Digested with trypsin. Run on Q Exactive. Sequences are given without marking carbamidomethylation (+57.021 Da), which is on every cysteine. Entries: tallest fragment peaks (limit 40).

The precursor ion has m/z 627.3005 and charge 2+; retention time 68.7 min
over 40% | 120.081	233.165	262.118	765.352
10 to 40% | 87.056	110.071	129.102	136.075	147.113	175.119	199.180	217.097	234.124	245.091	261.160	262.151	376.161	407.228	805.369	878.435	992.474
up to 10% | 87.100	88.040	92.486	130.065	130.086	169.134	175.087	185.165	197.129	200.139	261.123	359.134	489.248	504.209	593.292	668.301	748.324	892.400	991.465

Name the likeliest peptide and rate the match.
* NFNLPYQDSR | 0.99

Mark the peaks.
87.06 -> a1, 88.04 -> immonium D, 120.08 -> immonium F, 136.08 -> immonium Y, 175.12 -> y1, 234.12 -> a2, 245.09 -> b2-NH3, 261.12 -> internal PY, 262.12 -> b2, 262.15 -> y2, 359.13 -> b3-NH3, 376.16 -> b3, 489.25 -> b4, 504.21 -> internal PYQD, 668.30 -> y5, 748.32 -> y6-NH3, 765.35 -> y6, 878.44 -> y7, 992.47 -> y8

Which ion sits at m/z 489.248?
That's b4 at m/z 489.248, in other words the first 4 residues (NFNL), charge 1+.

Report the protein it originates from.
ATP-binding cassette sub-family F member 1 (abcf1, A0A8P4KAD4), residues 723 to 732.